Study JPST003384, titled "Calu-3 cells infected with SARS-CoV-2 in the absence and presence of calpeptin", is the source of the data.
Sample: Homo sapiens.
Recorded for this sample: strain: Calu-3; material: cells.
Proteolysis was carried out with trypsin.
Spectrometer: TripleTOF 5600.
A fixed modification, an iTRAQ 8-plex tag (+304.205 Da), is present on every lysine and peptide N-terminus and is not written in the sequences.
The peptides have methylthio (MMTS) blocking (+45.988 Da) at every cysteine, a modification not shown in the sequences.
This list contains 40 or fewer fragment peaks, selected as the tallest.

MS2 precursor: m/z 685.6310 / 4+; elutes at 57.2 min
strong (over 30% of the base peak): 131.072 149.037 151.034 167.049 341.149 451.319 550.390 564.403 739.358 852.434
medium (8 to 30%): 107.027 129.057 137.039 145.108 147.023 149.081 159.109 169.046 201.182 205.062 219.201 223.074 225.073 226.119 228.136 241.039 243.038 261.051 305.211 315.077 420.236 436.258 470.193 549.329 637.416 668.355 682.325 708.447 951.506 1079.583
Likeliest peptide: DFDGLVQVIIPQDESAASVK
Confidence in the match: 0.99
Modifications: only the fixed ones | Calculated mass: 2738.4952 Da | Matched intensity: 35% | Bond coverage: 11 of 19 | Taxon: Homo sapiens | Precursor neutral mass: 2738.495 Da
Explained peaks: {"305.211": "cleaved tag", "420.236": "b1", "451.319": "y1", "550.390": "y2", "637.416": "y3", "668.355": "y10 2+", "682.325": "b3", "708.447": "y4", "739.358": "b4", "852.434": "b5", "951.506": "b6", "1079.583": "b7"}